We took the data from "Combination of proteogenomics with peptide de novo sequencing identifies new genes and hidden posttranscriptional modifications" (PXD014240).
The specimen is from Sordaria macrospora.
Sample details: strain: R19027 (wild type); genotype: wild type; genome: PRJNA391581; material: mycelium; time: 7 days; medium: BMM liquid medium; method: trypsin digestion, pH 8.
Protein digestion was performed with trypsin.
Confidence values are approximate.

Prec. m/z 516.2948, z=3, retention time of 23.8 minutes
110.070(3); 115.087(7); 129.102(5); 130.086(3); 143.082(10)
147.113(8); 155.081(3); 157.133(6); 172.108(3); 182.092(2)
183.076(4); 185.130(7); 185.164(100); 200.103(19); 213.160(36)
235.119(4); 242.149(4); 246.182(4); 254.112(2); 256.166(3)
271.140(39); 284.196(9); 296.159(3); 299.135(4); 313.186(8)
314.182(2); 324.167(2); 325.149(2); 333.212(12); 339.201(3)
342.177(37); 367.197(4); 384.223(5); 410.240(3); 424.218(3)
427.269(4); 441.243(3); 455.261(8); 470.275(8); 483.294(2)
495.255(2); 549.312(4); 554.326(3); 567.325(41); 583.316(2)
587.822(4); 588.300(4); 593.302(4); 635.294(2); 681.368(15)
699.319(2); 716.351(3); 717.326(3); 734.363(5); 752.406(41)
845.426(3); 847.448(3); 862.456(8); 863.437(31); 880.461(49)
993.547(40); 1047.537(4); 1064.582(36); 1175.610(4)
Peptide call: VIAAQAIQANPHSVK
Confidence in the match: almost certain
Not ruled out: none
Modified residues: none; Matched intensity: 89%; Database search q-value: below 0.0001; Protein: PRP1 splicing factor N-terminal domain-containing protein (SMACR_06522, A0A8S8ZC49); Protein positions: 337-351; Taxon: Sordaria macrospora; Order not shown by the fragments: V1-I2, A4-Q5
Fragment assignments: 110.07 -> imm. H, 115.09 -> AA-CO internal, 129.10 -> y1-H2O, 130.09 -> y1-NH3, 143.08 -> AA internal, 147.11 -> y1, 157.13 -> IA-CO internal, 172.11 -> AQ-CO internal, 185.13 -> IA internal, 185.16 -> a2, 200.10 -> AQ internal, 213.16 -> b2, 235.12 -> PH internal, 242.15 -> IQ internal, 246.18 -> y2, 256.17 -> IAA internal, 271.14 -> AAQ internal, 284.20 -> b3, 313.19 -> QAI internal, 324.17 -> HSV internal, 333.21 -> y3, 342.18 -> AAQA internal, 384.22 -> IAAQ internal, 441.24 -> QAIQ internal, 470.28 -> y4, 483.29 -> b5, 549.31 -> y5-H2O, 554.33 -> b6, 567.33 -> y5, 587.82 -> y11-H2O²⁺, 681.37 -> y6, 752.41 -> y7, 862.46 -> y8-H2O, 863.44 -> y8-NH3, 880.46 -> y8, 993.55 -> y9, 1064.58 -> y10, 1175.61 -> y11-NH3